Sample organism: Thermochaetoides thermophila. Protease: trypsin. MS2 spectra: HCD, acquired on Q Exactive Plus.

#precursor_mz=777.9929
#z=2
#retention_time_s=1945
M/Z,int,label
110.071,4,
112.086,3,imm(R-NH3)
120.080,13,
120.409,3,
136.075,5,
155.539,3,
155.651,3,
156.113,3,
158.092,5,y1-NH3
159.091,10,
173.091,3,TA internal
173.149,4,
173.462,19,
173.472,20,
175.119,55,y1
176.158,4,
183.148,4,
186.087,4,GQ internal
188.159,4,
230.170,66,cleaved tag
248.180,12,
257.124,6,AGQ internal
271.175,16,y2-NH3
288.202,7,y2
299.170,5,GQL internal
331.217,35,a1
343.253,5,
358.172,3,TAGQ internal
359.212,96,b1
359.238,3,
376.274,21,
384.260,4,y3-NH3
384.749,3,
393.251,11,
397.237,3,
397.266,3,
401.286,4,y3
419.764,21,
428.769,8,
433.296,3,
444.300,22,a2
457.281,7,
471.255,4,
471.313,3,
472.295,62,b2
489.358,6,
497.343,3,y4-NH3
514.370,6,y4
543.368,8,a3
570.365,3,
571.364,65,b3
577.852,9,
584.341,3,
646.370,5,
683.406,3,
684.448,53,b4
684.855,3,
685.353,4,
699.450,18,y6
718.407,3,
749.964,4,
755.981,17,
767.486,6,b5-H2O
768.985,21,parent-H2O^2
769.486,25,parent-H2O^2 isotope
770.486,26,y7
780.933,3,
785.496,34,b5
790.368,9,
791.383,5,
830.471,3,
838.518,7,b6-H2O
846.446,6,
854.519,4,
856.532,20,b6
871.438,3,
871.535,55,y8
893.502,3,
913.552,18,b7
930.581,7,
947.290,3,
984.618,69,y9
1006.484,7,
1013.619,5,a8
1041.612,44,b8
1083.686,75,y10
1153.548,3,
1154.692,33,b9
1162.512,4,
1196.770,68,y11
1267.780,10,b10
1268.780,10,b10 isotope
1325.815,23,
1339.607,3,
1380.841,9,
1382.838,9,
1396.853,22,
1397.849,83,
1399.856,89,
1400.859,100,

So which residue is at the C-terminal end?
Arginine (R)

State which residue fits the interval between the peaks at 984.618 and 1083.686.
With a residue mass of 99.068, valine (V) matches the gap of 99.068.

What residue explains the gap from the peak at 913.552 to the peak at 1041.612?
The gap amounts to 128.060; the matching residue is glutamine (Q) at residue mass 128.059.

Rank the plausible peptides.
{"[+229.1629]-EIVLTAGQLILR": "99%"}

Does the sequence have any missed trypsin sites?
Zero missed sites.

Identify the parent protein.
Small ribosomal subunit protein bS6m (CTHT_0072210, G0SFU9, Chaetomium thermophilum), residues 19 to 30.